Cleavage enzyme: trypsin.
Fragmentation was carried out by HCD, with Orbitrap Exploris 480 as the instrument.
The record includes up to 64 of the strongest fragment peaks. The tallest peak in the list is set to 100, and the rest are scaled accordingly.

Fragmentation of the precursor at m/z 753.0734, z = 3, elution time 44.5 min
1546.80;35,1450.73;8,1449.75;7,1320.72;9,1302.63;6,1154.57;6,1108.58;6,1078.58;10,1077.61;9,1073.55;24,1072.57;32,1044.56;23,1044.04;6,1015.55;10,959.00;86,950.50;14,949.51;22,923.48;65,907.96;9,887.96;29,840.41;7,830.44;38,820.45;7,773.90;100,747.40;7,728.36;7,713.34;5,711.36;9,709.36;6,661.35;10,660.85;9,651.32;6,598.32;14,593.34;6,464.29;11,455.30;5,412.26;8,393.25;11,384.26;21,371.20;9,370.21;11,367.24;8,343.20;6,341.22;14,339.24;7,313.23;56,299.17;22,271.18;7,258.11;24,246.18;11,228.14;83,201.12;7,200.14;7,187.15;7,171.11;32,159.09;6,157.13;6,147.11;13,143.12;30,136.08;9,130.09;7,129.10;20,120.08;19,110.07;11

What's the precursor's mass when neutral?
2256.198 Da = 3 × (m/z − 1.00728).

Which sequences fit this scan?
LGGLAADLPEGWKEQVEAFVK
Est. probability: 0.99
Also possible: none

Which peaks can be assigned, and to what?
- 147.11: y1
- 246.18: y2
- 393.25: y3
- 464.29: y4
- 593.34: y5
- 820.45: y7
- 949.51: y8
- 1077.61: y9
- 1320.72: y11
- 660.85: y11++
- 1449.75: y12
- 1546.80: y13
- 773.90: y13++
- 830.44: y14++
- 887.96: y15++
- 923.48: y16++
- 959.00: y17++
- 1015.55: y18++
- 1044.04: y19++
- 1072.57: y20++
- 171.11: b2
- 228.14: b3
- 341.22: b4
- 412.26: b5
- 598.32: b7
- 129.10: y1-H2O
- 130.09: y1-NH3
- 950.50: y17-NH3++
- 143.12: a2
- 200.14: a3
- 313.23: a4
- 384.26: a5
- 747.40: parent-NH3+++
- 258.11: internal EQ
- 299.17: internal GGLA
- 371.20: internal LAAD
- 120.08: Imm-F
- 159.09: Imm-W
- 661.35: y11++ iso1

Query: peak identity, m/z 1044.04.
The ion observed at m/z 1044.04 is y19++. It represents the last 19 residues (GLAADLPEGWKEQVEAFVK), charge 2+.

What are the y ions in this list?
y1, y2, y3, y4, y5, y7, y8, y9, y11, y12, y13, y14, y15, y16, y17, y18, y19 and y20.

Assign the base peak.
m/z 773.90 is assigned as y13++, that is, the last 13 residues (PEGWKEQVEAFVK), charge 2+.